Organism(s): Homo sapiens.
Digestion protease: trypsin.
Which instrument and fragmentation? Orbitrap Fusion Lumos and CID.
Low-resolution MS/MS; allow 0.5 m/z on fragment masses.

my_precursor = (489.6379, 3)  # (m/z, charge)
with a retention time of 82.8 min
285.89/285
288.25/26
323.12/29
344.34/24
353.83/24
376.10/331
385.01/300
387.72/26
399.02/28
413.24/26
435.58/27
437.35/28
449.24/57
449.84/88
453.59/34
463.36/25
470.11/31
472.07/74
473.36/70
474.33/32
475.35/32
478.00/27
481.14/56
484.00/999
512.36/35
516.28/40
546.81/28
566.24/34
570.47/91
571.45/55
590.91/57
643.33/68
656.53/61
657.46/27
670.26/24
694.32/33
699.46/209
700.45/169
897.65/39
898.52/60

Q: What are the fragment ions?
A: 285.89 = y3 2+ | 376.10 = y1 | 385.01 = y5 2+ | 473.36 = y2 | 484.00 = precursor-H2O 3+ | 570.47 = y3 | 699.46 = b5 | 897.65 = b7

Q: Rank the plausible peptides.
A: [TMT6plex]-LADVAPTPPK[TMT6plex] (confidence 95%)

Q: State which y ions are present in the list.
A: y1, y2, y3 and y5.

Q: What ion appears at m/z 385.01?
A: What appears at m/z 385.01 is y5 2+, namely the last 5 residues (PTPPK), charge 2+.

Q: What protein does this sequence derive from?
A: Histone-lysine N-methyltransferase 2B (KMT2B, Q9UMN6), residues 166 to 175.

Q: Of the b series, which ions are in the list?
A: b5 and b7.